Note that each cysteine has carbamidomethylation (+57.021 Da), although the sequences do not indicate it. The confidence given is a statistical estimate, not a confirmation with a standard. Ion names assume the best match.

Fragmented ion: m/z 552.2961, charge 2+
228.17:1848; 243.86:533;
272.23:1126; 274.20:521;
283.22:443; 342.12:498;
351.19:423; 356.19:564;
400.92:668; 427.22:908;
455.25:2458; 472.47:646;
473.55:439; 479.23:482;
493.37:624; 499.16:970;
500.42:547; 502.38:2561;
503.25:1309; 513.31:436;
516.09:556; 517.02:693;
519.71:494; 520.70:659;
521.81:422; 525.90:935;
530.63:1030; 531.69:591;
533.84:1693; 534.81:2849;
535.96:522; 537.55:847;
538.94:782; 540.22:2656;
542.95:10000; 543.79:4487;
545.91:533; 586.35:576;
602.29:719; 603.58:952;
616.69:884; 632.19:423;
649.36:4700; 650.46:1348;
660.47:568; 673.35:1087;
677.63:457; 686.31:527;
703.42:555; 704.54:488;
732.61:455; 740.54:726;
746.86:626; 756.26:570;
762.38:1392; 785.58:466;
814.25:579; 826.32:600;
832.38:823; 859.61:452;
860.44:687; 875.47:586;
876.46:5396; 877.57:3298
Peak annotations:
  272.23 y2
  502.38 y4
  649.36 y5
  762.38 y6
  876.46 y7
  228.17 b2
  342.12 b3
  455.25 b4
  602.29 b5
  703.42 b6
  832.38 b7
  686.31 b6-NH3
  542.95 p-H2O++
  650.46 y5 iso1
  877.57 y7 iso1
Interpretation: VQNLFTEPR
Assignment confidence: 0.99
Mods: none; Elemental formula: C49H78N14O15; Monoisotopic mass: 1102.5771 Da; Precursor error: +0.5 ppm; Explained intensity: 48%; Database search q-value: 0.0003

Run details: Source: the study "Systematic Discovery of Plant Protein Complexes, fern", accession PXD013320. Source organism: Ceratopteris richardii. Experimental condition: run type: fraction series; material: frond extract; extract: native extract, size exclusion chromatography. Cleavage enzyme: trypsin. Instrument = Orbitrap Fusion. The fragment scans are low resolution (about ±0.5 m/z).